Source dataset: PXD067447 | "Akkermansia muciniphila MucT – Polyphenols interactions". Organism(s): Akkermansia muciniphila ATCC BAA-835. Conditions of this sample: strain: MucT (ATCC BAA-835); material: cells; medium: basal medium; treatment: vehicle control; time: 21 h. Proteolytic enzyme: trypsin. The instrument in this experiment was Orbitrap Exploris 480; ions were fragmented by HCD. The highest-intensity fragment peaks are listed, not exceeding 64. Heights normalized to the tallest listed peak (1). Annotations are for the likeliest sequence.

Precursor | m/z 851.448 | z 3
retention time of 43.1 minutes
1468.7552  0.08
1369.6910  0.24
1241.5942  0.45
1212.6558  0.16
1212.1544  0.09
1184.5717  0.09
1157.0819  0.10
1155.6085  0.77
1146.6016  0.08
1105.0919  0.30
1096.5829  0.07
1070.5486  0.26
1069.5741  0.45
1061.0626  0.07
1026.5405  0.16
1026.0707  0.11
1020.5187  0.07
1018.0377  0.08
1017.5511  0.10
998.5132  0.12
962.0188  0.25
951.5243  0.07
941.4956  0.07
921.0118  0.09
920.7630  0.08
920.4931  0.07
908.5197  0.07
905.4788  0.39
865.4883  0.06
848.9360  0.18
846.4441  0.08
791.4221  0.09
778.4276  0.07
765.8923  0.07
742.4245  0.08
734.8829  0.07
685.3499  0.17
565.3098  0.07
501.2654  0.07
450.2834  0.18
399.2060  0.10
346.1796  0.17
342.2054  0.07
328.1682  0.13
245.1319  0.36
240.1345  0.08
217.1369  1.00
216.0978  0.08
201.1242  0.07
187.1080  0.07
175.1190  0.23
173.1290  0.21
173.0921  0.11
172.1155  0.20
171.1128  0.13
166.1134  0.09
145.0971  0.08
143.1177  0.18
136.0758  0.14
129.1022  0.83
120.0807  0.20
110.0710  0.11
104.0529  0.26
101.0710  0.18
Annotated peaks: y19++ (1069.5741); y11 (1241.5942); y16++ (905.4788); y20++ (1105.0919); immonium M (104.0529); y17++ (962.0188); y12 (1369.6910); y1 (175.1190); immonium F (120.0807); y3 (450.2834); immonium Q (101.0710); y15++ (848.9360); y12++ (685.3499); immonium Y (136.0758); y8 (998.5132); y18-NH3++ (1017.5511); y14++ (791.4221); y10 (1184.5717); y13 (1468.7552); y21++ (1146.6016); y7 (941.4956); internal ILD (342.2054); y6 (778.4276); y19-NH3++ (1061.0626); y20-NH3++ (1096.5829); y4 (565.3098); y13++ (734.8829)
Likeliest peptide: M[Oxidation]LT[Dehydrated]ASQILDLVKGGEGYNVDFKR (80%)
Neutral mass: 2551.322 Da